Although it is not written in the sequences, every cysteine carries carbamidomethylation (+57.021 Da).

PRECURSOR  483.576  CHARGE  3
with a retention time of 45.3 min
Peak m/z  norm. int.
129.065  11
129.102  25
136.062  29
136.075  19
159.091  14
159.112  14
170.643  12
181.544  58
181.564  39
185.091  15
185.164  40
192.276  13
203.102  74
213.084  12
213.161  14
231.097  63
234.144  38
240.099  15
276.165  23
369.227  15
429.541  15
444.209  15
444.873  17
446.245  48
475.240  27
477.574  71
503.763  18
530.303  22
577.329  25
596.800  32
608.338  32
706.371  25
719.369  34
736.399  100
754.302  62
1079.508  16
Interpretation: QQWDGKESTITR
Posterior probability: 99%
Mods: none | Chemical formula: C61H97N19O22 | Theoretical neutral mass: 1447.7056 Da | Explained intensity: 25% | Backbone bonds with an ion: 6 of 11 | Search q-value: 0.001 | From protein: Fatty acid-binding protein 5 (Fabp5, Q05816) | Protein positions: 98-109 | Order not shown by the fragments: G5-K6, S8-I10, T11-R12
Peak identities: {"159.091": "immonium W", "240.099": "b2-17", "276.165": "y2", "446.245": "y8^2+", "477.574": "prec-18^3+", "503.763": "y9^2+", "577.329": "y5", "596.800": "y10^2+", "706.371": "y6"}

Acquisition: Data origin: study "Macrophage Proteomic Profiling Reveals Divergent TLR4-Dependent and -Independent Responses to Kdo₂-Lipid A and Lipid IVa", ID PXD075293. The analysed material came from Mus musculus. Sample details: strain: immortalized bone-marrow-derived macrophages (iBMDM); material: cells; genotype: AOAH knockout; treatment: Pam3CSK4 priming then transfected Kdo2-lipid A (double stimulation); time: 6 h priming then 24 h transfection. The digesting enzyme was trypsin. Spectra were acquired by HCD fragmentation; the instrument was LTQ Orbitrap Elite.